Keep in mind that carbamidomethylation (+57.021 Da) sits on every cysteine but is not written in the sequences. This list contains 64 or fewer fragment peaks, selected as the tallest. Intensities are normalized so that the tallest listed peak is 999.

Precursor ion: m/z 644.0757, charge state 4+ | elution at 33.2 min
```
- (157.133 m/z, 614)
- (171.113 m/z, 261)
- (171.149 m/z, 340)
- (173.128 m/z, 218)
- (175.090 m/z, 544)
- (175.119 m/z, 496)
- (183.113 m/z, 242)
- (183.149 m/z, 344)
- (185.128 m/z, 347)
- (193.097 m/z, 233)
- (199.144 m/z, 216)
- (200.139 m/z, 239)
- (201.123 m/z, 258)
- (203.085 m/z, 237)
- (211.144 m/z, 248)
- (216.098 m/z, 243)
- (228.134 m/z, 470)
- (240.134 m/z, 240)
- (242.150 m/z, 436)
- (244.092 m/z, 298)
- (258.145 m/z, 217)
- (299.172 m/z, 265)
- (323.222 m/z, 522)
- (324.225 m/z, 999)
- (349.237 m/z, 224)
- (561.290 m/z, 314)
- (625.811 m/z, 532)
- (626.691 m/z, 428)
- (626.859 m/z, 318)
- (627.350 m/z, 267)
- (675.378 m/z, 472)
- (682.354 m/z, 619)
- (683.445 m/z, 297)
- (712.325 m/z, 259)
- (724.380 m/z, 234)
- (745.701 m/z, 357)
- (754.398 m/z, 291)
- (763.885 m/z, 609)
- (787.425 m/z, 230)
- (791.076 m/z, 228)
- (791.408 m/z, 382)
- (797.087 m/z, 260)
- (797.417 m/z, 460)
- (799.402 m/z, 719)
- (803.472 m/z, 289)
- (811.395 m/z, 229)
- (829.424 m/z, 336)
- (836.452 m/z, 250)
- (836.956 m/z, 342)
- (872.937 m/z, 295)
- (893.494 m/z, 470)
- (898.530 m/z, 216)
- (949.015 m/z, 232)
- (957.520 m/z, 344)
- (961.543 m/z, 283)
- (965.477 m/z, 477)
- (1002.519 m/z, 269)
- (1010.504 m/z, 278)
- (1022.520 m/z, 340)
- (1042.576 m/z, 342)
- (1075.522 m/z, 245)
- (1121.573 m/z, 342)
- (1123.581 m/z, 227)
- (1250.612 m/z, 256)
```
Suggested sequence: AMAEKINAFAYLECSAKSKEGVR (high)
Mods: only the fixed ones; Monoisotopic mass: 2572.2778 Da; Organism: Drosophila melanogaster; Measured neutral mass: 2572.274 Da
Ions assigned: 175.090: a2, 175.119: y1, 203.085: b2, 299.172: internal-INA, 561.290: y10++, 625.811: y11++, 675.378: y6, 682.354: y12++, 724.380: y19+++, 763.885: y13++, 791.076: y21+++, 791.408: y21+++ 13C, 799.402: y14++, 803.472: y7, 829.424: b8, 872.937: y15++, 961.543: y9, 965.477: y17++, 1121.573: y10, 1250.612: y11

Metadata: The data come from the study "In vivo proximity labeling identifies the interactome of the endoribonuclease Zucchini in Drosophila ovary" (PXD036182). The sample was obtained from Drosophila melanogaster. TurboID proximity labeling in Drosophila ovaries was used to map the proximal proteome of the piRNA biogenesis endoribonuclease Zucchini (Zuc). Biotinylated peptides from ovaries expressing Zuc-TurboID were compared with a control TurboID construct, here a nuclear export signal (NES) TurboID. Digestion of the proteins employed trypsin. Spectra from Orbitrap Eclipse, fragmentation method HCD.